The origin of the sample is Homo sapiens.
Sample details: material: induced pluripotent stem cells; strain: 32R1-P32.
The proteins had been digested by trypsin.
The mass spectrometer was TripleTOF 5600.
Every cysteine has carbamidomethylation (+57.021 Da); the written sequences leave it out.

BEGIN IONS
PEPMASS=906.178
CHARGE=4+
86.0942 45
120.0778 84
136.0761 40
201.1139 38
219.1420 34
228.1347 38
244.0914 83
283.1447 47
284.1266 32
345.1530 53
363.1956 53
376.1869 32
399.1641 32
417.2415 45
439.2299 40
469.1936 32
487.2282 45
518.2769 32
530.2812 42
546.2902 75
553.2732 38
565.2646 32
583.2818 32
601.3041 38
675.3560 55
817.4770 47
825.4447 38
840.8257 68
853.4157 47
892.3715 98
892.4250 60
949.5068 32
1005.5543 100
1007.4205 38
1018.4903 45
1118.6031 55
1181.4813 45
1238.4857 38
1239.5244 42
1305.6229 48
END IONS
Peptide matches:
1. DQTAALLNSAGLGAADLFVLPANCGSSDGCEELER, weak, 60%
Peak annotations: 892.3715: y7; 120.0778: Imm-F; 244.0914: b2; 546.2902: y4; 840.8257: y15++; 1181.4813: y10; 86.0942: Imm-L/I; 417.2415: y3; 1238.4857: y11; 228.1347: internal-GLG; 1007.4205: y8; 376.1869: internal-DLF; 469.1936: b5-H2O; 583.2818: b6-NH3